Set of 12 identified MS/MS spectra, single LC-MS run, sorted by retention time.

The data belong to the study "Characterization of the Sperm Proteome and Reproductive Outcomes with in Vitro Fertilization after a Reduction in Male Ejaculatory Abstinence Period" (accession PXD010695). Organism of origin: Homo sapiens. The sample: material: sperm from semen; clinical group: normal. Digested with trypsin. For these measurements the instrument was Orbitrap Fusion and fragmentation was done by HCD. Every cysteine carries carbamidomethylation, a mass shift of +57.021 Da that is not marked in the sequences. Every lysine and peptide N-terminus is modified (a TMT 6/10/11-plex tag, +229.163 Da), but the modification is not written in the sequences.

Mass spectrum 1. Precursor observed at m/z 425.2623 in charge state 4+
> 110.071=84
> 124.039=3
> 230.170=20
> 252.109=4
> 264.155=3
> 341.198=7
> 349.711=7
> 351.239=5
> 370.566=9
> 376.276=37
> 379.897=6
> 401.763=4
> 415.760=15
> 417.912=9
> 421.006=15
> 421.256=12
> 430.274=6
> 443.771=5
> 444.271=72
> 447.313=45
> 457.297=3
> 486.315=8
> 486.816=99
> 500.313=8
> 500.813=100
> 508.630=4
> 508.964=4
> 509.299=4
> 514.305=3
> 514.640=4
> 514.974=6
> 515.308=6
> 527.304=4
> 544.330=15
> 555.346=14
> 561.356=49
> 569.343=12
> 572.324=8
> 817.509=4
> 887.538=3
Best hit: NKEGLHNAK
How sure: 0.99
Not ruled out: -
Elemental formula: C66[13C]12H131N18[15N]3O20; Order not shown by the fragments: N1-K2
What each peak is:
- imm(H), 110.071
- intact tag, 230.170
- int HN, 252.109
- y4-17(2+), 341.198
- y4(2+), 349.711
- b2(2+), 351.239
- y1, 376.276
- b6(3+), 379.897
- b3(2+), 415.760
- b7(3+), 417.912
- precursor-17(4+), 421.006
- precursor-17(4+) isotope, 421.256
- b4(2+), 444.271
- y2, 447.313
- b5(2+), 500.813
- y3-17, 544.330
- y3, 561.356
- b6(2+), 569.343
- b4, 887.538

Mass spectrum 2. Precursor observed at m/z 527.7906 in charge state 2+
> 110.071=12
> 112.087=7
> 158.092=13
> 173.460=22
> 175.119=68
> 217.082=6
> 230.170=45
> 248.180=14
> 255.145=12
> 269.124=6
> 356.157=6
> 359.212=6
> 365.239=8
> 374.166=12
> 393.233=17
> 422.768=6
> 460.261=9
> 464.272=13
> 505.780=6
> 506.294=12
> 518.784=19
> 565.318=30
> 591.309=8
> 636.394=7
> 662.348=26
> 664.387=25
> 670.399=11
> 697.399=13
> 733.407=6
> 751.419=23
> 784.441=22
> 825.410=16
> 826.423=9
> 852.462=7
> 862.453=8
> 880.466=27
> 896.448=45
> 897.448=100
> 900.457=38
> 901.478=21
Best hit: YATVSER
How sure: 0.99
Not ruled out: -
Elemental formula: C43[13C]4H76N11[15N]O15; Order not shown by the fragments: none
What each peak is:
- imm(R-17), 112.087
- y1-17, 158.092
- y1, 175.119
- intact tag, 230.170
- a1, 365.239
- y3-17, 374.166
- b1, 393.233
- b2, 464.272
- precursor-18(2+), 518.784
- b3, 565.318
- y5, 591.309
- a4, 636.394
- y6, 662.348
- b4, 664.387
- b5-18, 733.407
- b5, 751.419
- a6, 852.462
- b6-18, 862.453
- b6, 880.466

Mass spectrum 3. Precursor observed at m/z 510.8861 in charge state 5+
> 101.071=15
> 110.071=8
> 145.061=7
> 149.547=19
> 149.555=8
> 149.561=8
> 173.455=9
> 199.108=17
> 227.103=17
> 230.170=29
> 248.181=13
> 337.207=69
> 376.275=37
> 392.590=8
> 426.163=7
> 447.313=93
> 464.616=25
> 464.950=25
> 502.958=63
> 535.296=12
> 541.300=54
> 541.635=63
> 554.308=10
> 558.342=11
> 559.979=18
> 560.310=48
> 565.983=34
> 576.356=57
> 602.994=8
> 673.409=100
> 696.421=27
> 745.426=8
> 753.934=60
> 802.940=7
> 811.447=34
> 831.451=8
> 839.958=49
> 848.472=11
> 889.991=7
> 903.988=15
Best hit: RPLRPQVVTDDDGQAPEAK
How sure: 0.99
Not ruled out: -
Elemental formula: C104[13C]8H186N30[15N]2O35; Order not shown by the fragments: R1-V8, T9-D10
What each peak is:
- imm(Q), 101.071
- int PE-28, 199.108
- int PE, 227.103
- intact tag, 230.170
- y4(2+), 337.207
- y1, 376.275
- b8(3+), 392.590
- y2, 447.313
- b10(3+), 464.616
- b10(3+) isotope, 464.950
- b11(3+), 502.958
- b12(3+), 541.300
- b12(3+) isotope, 541.635
- y3-18, 558.342
- b13(3+), 560.310
- y3, 576.356
- b14(3+), 602.994
- y4, 673.409
- b10(2+), 696.421
- b11-17(2+), 745.426
- b11(2+), 753.934
- b12-17(2+), 802.940
- b12(2+), 811.447
- b13-17(2+), 831.451
- b13(2+), 839.958
- b14(2+), 903.988

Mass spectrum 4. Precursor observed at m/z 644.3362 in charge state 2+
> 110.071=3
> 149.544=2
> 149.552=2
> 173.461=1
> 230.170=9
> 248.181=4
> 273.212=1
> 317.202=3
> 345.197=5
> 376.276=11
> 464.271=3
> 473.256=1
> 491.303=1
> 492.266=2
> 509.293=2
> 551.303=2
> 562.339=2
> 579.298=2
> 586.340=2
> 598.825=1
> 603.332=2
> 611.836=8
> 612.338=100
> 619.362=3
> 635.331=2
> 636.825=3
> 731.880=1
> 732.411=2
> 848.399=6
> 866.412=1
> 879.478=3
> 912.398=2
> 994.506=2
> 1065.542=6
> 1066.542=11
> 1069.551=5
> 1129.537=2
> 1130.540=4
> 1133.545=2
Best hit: DFSM[+15.9949]ADK
How sure: 0.99
Not ruled out: -
Elemental formula: C50[13C]8H92N10[15N]2O18S; Order not shown by the fragments: none
What each peak is:
- intact tag, 230.170
- a1, 317.202
- b1, 345.197
- y1, 376.276
- a2, 464.271
- y2, 491.303
- b2, 492.266
- a3, 551.303
- y3, 562.339
- b3, 579.298
- precursor-64(2+), 612.338
- precursor-18(2+), 635.331
- y5-64, 732.411
- b6-64, 848.399
- y6-64, 879.478
- b6, 912.398

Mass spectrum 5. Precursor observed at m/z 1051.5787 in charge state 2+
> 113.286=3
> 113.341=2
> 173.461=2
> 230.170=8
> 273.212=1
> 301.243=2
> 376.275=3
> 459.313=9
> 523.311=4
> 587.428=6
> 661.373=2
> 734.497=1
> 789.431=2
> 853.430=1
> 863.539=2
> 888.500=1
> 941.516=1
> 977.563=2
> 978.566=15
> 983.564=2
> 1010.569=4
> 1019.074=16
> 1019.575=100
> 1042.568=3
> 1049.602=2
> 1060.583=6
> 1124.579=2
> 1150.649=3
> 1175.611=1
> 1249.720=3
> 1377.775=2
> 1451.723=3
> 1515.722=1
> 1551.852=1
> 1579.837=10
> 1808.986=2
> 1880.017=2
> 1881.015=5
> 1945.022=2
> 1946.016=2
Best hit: KFEDATVQSDM[+15.9949]K
How sure: 0.99
Not ruled out: -
Elemental formula: C83[13C]12H155N18[15N]3O29S; Order not shown by the fragments: S9-D10
What each peak is:
- intact tag, 230.170
- y1, 376.275
- y2-64, 459.313
- y2, 523.311
- b1, 587.428
- y4-64, 661.373
- b2, 734.497
- y5-64, 789.431
- y5, 853.430
- b3, 863.539
- y6-64, 888.500
- b4, 978.566
- precursor-64(2+), 1019.575
- precursor-18(2+), 1042.568
- b5, 1049.602
- y8-64, 1060.583
- y8, 1124.579
- b6, 1150.649
- y9-64, 1175.611
- b7, 1249.720
- b8, 1377.775
- y11-64, 1451.723
- y11, 1515.722
- b10, 1579.837

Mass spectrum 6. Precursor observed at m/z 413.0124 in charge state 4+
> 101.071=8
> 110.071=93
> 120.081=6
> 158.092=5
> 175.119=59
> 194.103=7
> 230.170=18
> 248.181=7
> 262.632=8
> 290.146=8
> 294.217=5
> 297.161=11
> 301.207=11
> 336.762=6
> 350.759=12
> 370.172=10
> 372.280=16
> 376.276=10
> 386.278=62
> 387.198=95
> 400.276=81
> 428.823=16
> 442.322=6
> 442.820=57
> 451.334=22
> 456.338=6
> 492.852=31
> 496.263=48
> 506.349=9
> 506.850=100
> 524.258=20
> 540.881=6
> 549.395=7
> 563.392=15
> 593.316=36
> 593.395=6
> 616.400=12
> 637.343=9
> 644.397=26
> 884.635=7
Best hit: KLALQLHPDR
How sure: 0.99
Not ruled out: -
Elemental formula: C69[13C]8H131N19[15N]2O18; Order not shown by the fragments: none
What each peak is:
- imm(Q), 101.071
- imm(H), 110.071
- y1-17, 158.092
- y1, 175.119
- y3(2+), 194.103
- intact tag, 230.170
- y4(2+), 262.632
- y2, 290.146
- b1(2+), 294.217
- b2(2+), 350.759
- y3-17, 370.172
- b3(2+), 386.278
- y3, 387.198
- b4(2+), 442.820
- b5(2+), 506.850
- y4, 524.258
- b6(2+), 563.392
- y5, 637.343
- b4, 884.635

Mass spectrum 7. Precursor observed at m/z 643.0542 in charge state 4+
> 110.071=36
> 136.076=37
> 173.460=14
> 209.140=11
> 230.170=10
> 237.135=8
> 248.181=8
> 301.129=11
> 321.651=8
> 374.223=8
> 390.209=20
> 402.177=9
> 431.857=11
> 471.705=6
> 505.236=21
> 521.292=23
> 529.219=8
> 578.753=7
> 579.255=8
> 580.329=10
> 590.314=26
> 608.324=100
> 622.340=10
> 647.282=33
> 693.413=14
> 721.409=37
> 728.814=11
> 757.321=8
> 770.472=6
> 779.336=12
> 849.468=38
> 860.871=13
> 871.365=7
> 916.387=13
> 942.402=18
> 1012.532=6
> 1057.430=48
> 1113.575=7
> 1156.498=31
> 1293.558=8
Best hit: GSFSIQYTYHVDANDHDQSR
How sure: 0.99
Not ruled out: -
Elemental formula: C108[13C]4H162N31[15N]O38; Order not shown by the fragments: G1-S2, Q18-R20
What each peak is:
- imm(H), 110.071
- imm(Y), 136.076
- int HV-28, 209.140
- intact tag, 230.170
- int HV, 237.135
- int YH, 301.129
- y5(2+), 321.651
- b2, 374.223
- y3, 390.209
- int TYH, 402.177
- y11(3+), 431.857
- y8(2+), 471.705
- y4, 505.236
- b3, 521.292
- y9(2+), 529.219
- y10(2+), 578.753
- y10(2+) isotope, 579.255
- a4, 580.329
- b4-18, 590.314
- b4, 608.324
- y11(2+), 647.282
- a5, 693.413
- b5, 721.409
- y12(2+), 728.814
- y6, 757.321
- y13(2+), 779.336
- b6, 849.468
- y14(2+), 860.871
- y7, 871.365
- y15-17(2+), 916.387
- y8, 942.402
- b7, 1012.532
- y9, 1057.430
- b8, 1113.575
- y10, 1156.498
- y11, 1293.558

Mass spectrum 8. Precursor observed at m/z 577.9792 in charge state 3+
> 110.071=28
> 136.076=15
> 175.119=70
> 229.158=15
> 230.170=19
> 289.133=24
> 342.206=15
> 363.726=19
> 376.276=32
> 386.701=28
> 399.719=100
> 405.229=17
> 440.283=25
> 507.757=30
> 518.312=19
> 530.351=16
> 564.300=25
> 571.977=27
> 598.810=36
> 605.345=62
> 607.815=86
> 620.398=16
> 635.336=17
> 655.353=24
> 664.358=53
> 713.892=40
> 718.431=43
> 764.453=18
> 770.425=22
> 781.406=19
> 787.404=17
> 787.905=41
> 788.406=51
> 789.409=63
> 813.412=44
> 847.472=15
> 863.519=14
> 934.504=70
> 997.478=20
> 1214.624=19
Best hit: ARPEDSELSIVMR
How sure: 0.99
Not ruled out: -
Elemental formula: C70[13C]4H127N20[15N]O24S; Order not shown by the fragments: A1-R2, P3-E4
What each peak is:
- y1, 175.119
- b2(2+), 229.158
- intact tag, 230.170
- y2-17, 289.133
- b4(2+), 342.206
- b5(2+), 399.719
- y3, 405.229
- b2-17, 440.283
- b7(2+), 507.757
- y4, 518.312
- b8(2+), 564.300
- precursor-18(3+), 571.977
- b9-18(2+), 598.810
- y5, 605.345
- b9(2+), 607.815
- b10-18(2+), 655.353
- b10(2+), 664.358
- b11(2+), 713.892
- y6, 718.431
- b5-17, 781.406
- y7, 847.472
- y8, 934.504
- b7-17, 997.478
- b9, 1214.624

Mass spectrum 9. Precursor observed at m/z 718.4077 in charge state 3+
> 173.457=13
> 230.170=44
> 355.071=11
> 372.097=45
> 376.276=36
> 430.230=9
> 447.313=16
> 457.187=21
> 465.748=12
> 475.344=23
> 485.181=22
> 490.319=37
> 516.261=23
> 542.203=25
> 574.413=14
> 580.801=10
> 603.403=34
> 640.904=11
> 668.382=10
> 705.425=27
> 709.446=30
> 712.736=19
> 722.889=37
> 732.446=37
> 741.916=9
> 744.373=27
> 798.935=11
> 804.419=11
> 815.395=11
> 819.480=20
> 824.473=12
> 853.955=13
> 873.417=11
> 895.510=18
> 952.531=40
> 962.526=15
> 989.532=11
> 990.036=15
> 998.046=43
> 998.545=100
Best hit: NGDLDEVKDYVAK
How sure: 0.99
Not ruled out: -
Elemental formula: C87[13C]12H160N19[15N]3O30; Order not shown by the fragments: N1-D3, L4-D5, V7-K8
What each peak is:
- intact tag, 230.170
- y1, 376.276
- y2, 447.313
- b3, 516.261
- y7(2+), 640.904
- y8(2+), 705.425
- y4, 709.446
- precursor-17(3+), 712.736
- b9(2+), 722.889
- b5, 744.373
- b10(2+), 804.419
- y10(2+), 819.480
- y5, 824.473
- b11(2+), 853.955
- b6, 873.417

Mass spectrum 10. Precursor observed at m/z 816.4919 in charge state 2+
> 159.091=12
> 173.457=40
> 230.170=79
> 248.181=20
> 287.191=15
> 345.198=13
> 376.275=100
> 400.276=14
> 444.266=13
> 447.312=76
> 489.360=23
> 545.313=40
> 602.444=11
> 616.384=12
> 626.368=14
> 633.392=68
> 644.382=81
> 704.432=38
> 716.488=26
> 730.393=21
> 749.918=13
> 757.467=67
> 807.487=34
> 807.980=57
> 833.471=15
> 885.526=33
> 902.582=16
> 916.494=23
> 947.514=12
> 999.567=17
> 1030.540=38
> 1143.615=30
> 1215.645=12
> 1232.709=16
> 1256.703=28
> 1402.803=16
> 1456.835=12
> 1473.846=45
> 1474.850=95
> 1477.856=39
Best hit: GLSNESVNLLK
How sure: 0.99
Not ruled out: -
Elemental formula: C66[13C]8H128N16[15N]2O22; Order not shown by the fragments: S3-E5, S6-V7
What each peak is:
- intact tag, 230.170
- b1, 287.191
- y1, 376.275
- b2, 400.276
- y2, 489.360
- y3, 602.444
- y4, 716.488
- b5, 730.393
- precursor-18(2+), 807.487
- precursor-17(2+), 807.980
- y6, 902.582
- b7, 916.494
- b8, 1030.540
- b9, 1143.615
- y9, 1232.709
- b10, 1256.703

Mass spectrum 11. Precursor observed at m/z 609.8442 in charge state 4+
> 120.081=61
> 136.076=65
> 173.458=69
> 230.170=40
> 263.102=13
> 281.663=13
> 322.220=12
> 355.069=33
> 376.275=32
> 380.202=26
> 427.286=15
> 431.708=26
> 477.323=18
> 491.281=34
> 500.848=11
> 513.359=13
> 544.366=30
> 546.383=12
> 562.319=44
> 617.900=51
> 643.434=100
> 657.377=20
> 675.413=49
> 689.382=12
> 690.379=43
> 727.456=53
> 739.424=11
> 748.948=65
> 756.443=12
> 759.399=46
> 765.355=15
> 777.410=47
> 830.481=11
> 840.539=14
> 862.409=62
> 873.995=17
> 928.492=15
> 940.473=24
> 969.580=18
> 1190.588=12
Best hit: NFAQSYFDFSKPGIK
How sure: 0.99
Not ruled out: -
Elemental formula: C107[13C]12H177N22[15N]3O29; Order not shown by the fragments: N1-F2, G13-I14
What each peak is:
- imm(F), 120.081
- imm(Y), 136.076
- intact tag, 230.170
- int FD, 263.102
- y4(2+), 322.220
- y1, 376.275
- b2, 491.281
- y5(2+), 500.848
- y6(2+), 544.366
- y3, 546.383
- b3, 562.319
- y7(2+), 617.900
- y4, 643.434
- y8(2+), 675.413
- b4, 690.379
- y9(2+), 748.948
- b5-18, 759.399
- b5, 777.410
- y10(2+), 830.481
- y11(2+), 873.995
- b6, 940.473

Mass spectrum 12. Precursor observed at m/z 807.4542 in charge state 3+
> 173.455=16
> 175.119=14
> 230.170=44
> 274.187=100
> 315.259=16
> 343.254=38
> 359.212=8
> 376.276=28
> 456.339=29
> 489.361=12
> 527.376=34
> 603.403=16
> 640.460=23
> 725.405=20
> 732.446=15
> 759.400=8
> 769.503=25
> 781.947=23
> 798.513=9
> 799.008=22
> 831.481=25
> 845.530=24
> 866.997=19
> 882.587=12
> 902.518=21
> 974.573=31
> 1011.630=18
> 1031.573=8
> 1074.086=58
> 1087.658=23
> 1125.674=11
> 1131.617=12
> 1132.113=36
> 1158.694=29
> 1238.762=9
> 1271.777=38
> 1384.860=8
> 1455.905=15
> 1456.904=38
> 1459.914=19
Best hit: ESQFLKEELVAAVEDVR
How sure: 0.99
Not ruled out: -
Elemental formula: C102[13C]8H180N24[15N]2O34; Order not shown by the fragments: S2-E8, V13-D15
What each peak is:
- y1, 175.119
- intact tag, 230.170
- y2, 274.187
- b1, 359.212
- b8(2+), 725.405
- y7, 759.400
- b9(2+), 781.947
- b10(2+), 831.481
- b11(2+), 866.997
- b12(2+), 902.518
- y16(2+), 1031.573
- b15(2+), 1074.086
Further peaks fit a co-eluting peptide: ILAIELENLK, 2+, precursor 807.52. Ions: y1 376.276, b2 456.339, y2 489.361, b3 527.376, y3 603.403, b4 640.460, y4 732.446, b5 769.503, y5 845.530, b6 882.587, y6 974.573, b7 1011.630, y7 1087.658, b8 1125.674, y8 1158.694, b9 1238.762, y9 1271.777